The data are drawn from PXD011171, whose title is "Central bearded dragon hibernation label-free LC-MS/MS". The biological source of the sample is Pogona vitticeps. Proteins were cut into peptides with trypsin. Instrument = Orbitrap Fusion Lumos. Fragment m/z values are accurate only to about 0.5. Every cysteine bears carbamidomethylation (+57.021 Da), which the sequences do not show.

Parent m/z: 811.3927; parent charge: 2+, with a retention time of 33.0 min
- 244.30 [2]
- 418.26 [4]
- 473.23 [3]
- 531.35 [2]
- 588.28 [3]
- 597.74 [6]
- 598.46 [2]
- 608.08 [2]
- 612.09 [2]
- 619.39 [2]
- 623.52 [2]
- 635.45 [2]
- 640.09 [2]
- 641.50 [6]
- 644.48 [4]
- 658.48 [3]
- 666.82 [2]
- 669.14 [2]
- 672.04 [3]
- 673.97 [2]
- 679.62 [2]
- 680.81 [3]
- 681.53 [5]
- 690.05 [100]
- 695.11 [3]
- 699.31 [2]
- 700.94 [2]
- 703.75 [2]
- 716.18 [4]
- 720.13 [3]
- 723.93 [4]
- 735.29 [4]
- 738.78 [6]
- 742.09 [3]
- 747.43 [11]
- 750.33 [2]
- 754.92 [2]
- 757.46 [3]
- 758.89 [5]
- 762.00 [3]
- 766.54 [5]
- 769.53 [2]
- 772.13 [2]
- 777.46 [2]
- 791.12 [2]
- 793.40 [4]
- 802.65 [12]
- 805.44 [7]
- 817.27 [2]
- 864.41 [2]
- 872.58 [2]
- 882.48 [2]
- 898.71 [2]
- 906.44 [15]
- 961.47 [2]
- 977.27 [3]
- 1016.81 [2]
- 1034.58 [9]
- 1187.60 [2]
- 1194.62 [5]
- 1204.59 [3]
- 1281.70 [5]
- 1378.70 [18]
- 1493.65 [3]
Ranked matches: {"KDPSCKTCNISVGR": "confident, 99%"}
PTMs: only the fixed ones; Mass error: -0.2 ppm; Intensity explained: 64%; Bonds covered: 9 of 13; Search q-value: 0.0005
Peak identities:
| m/z | ion |
|---|---|
| 244.30 | b2 |
| 418.26 | y4 |
| 531.35 | y5 |
| 588.28 | b5 |
| 597.74 | y10++ |
| 641.50 | y11++ |
| 690.05 | y12++ |
| 699.31 | b6-NH3 |
| 747.43 | y13++ |
| 802.65 | prec-H2O++ |
| 805.44 | y7 |
| 906.44 | y8 |
| 1034.58 | y9 |
| 1187.60 | b10-NH3 |
| 1194.62 | y10 |
| 1204.59 | b10 |
| 1281.70 | y11 |
| 1378.70 | y12 |
| 1493.65 | y13 |